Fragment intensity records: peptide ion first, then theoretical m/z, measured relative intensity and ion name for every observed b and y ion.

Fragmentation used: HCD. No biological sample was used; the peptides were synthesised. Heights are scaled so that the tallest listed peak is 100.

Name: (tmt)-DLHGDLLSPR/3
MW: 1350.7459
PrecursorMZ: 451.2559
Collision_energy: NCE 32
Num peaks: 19
175.1190 7 y1
272.1717 8 y2
298.1737 35 b3++
326.6844 14 b4++
345.1971 40 b1
359.2037 23 y3
384.1979 100 b5++
440.7399 18 b6++
447.7432 13 y8++
458.2812 65 b2
472.2878 33 y4
497.2820 2 b7++
504.2853 5 y9++
540.7980 1 b8++
585.3719 31 y5
595.3401 5 b3
700.3988 16 y6
757.4203 47 y7
767.3885 7 b5

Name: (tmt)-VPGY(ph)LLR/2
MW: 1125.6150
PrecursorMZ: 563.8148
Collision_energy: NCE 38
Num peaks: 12
175.1190 78 y1
288.2030 5 y2
329.2386 100 b1
399.6991 8 y6++
401.2871 2 y3
483.3128 10 b3
644.3167 2 y4
701.3382 5 y5
726.3425 18 b4
798.3910 96 y6
839.4266 18 b5
952.5106 9 b6

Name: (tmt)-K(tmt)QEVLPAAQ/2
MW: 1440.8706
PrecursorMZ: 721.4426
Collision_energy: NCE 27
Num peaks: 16
147.0764 11 y1
218.1135 15 y2
289.1506 2 y3
386.2034 80 y4
472.3025 15 b4++
499.2875 10 y5
528.8445 84 b5++
577.3709 15 b6++
587.4281 3 b1
612.8895 60 b7++
648.4080 100 b8++
844.5293 2 b3
943.5977 10 b4
1056.6818 39 b5
1224.7716 3 b7
1295.8087 4 b8

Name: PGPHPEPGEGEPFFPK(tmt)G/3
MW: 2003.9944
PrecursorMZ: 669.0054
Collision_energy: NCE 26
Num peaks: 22
265.6786 18 y3++
339.2128 18 y4++
389.1932 8 b4
433.2972 5 y2
449.7063 3 b9++
461.2734 56 y6++
478.2170 3 b10++
530.3500 100 y3
542.7383 23 b11++
591.2647 23 b12++
615.2885 8 b6
664.7990 25 b13++
677.4184 25 y4
695.8638 3 y11++
738.3331 18 b14++
808.9116 3 y13++
824.4868 7 y5
898.4053 6 b9
921.5396 17 y6
955.4268 4 b10
1084.4694 36 b11
1328.5906 4 b13

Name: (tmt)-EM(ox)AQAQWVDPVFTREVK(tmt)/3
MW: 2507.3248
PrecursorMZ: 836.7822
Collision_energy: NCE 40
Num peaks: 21
359.2128 23 b1
376.2757 25 y1
380.7476 2 y4++
431.2714 2 y5++
475.3441 12 y2
504.8056 2 y6++
506.2482 5 b2
577.2853 4 b3
602.8662 100 y8++
604.3867 23 y3
705.3439 6 b4
760.4879 2 y4
776.3810 4 b5
861.5355 2 y5
902.5014 1 y13++
904.4396 7 b6
1002.0493 2 y15++
1008.6039 3 y6
1204.7251 23 y8
1319.7521 3 y9
1418.8204 2 y10

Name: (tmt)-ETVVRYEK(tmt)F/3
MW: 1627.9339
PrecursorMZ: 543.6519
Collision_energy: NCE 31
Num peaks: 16
166.0863 10 y1
359.2128 25 b1
407.7528 51 b5++
460.2605 33 b2
486.2792 6 y5++
489.2845 10 b6++
523.3442 70 y2
535.8134 7 y6++
553.8058 37 b7++
559.3289 100 b3
585.3477 8 y7++
635.8715 46 y8++
652.3867 33 y3
658.3973 28 b4
815.4501 47 y4
1106.6044 3 b7

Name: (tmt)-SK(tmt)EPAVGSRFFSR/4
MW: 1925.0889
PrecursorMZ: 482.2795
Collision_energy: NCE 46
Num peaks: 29
175.1190 55 y1
262.1510 15 y2
267.1452 14 y6+++
317.2022 13 b1
337.7337 34 b2++
356.6981 2 y5++
402.2550 100 b3++
409.2194 22 y3
418.2193 1 y11+++
428.7249 4 y7++
450.7814 32 b4++
457.6100 4 b9+++
478.2591 6 y8++
486.2999 52 b5++
513.7776 5 y9++
535.8342 8 b6++
556.2878 35 y4
562.3040 36 y10++
564.3448 10 b7++
584.6663 2 b12+++
607.8609 3 b8++
626.8253 3 y11++
712.3889 1 y5
799.4210 8 y6
803.5027 3 b3
856.4424 3 y7
971.5926 2 b5
1026.5480 1 y9
1123.6007 4 y10

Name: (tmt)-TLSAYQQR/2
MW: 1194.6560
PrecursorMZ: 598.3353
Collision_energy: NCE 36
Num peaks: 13
175.1190 67 y1
303.1775 4 y2
331.2179 38 b1
444.3019 19 b2
531.3340 32 b3
594.2994 5 y4
602.3711 100 b4
665.3365 16 y5
752.3686 43 y6
765.4344 77 b5
865.4526 59 y7
893.4930 39 b6
1021.5516 23 b7